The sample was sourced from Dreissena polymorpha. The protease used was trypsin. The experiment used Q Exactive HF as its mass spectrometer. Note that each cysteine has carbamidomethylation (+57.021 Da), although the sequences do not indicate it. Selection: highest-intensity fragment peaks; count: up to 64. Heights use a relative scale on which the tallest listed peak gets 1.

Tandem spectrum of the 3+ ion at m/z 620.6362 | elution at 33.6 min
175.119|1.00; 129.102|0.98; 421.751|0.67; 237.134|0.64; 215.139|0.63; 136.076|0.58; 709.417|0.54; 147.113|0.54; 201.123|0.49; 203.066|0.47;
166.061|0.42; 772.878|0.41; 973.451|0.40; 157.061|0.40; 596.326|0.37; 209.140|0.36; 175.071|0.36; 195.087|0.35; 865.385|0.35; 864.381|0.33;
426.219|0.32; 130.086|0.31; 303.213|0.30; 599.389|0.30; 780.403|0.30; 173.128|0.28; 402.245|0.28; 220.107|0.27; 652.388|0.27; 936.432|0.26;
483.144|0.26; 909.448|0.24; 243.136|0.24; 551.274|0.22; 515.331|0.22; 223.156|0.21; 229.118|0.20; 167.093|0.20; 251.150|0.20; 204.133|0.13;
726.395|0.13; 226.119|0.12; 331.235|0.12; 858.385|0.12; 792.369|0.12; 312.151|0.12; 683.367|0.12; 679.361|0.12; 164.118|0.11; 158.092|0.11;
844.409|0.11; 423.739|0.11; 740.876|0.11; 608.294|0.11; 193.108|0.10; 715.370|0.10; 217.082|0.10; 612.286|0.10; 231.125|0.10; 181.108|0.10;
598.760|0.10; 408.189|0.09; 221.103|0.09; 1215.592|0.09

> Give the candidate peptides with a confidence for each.
SDIDTINKETM[Oxidation]AVNHR
Conf.: 99%

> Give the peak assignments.
158.092 → y1-NH3
175.071 → a2
175.119 → y1
203.066 → b2
426.219 → y3
551.274 → y9^2+
596.326 → y5
608.294 → y10^2+
679.361 → y6-CH4SO
683.367 → y12-CH4SO^2+
715.370 → y12^2+
740.876 → y13-CH4SO^2+
772.878 → y13^2+
844.409 → y7
909.448 → y8-CH4SO
973.451 → y8
1215.592 → y10

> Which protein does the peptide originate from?
Fibrinogen C-terminal domain-containing protein (DPMN_184954, A0A9D4I8B6), residues 264 to 279.